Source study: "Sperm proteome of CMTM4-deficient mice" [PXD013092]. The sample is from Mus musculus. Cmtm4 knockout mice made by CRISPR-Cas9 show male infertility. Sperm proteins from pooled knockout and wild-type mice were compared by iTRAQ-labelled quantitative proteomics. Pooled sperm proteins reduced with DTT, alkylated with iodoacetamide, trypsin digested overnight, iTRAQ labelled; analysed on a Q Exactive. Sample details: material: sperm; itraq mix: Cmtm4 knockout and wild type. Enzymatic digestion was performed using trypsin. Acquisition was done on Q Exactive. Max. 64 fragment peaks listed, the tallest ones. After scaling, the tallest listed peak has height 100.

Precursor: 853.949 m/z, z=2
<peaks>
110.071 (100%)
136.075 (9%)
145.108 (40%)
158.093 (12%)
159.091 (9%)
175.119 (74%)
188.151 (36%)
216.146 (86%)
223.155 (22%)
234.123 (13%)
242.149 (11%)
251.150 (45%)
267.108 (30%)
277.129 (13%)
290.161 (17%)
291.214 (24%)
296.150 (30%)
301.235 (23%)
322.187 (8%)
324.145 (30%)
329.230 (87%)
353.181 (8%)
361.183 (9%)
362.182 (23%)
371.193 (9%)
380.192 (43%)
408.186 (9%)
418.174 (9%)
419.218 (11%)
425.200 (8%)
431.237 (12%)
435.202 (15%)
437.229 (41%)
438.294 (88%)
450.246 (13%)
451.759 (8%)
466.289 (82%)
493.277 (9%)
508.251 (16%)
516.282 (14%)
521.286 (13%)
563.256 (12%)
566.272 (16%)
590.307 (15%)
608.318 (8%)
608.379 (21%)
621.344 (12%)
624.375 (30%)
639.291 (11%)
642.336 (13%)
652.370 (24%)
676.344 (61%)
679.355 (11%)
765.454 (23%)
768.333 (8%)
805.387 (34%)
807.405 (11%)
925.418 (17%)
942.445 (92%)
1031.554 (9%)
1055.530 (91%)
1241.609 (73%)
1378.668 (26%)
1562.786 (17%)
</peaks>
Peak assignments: 110.071 [Imm-H], 145.108 [whole tag], 158.093 [y1-NH3], 159.091 [Imm-W], 175.119 [y1], 188.151 [a1], 216.146 [b1], 223.155 [internal LH-CO], 242.149 [internal LQ], 251.150 [internal LH], 267.108 [internal HE], 296.150 [internal HW-CO], 301.235 [a2], 324.145 [internal HW], 329.230 [b2], 353.181 [internal ELQ-H2O], 362.182 [internal LHE-H2O], 371.193 [internal ELQ], 380.192 [internal LHE], 418.174 [y3-NH3], 435.202 [y3], 437.229 [internal LHW], 438.294 [a3], 451.759 [b6++], 466.289 [b3], 493.277 [internal LHEL], 508.251 [internal HELQ], 516.282 [b7++], 563.256 [y4], 566.272 [internal WLHE], 624.375 [a4], 652.370 [b4], 676.344 [y5], 765.454 [b5], 805.387 [y6], 925.418 [y7-NH3], 942.445 [y7], 1031.554 [b7], 1055.530 [y8], 1241.609 [y9], 1378.668 [y10]
Top candidate: [iTRAQ4plex]-ALHWLHELQMER (99%)
Chemical formula: C74[13C]3H119N22[15N]O19S
Calculated mass: 1705.8844 Da
Bonds covered: 10 of 11
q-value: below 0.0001
Taxon: Mus musculus
Neutral mass: 1705.883 Da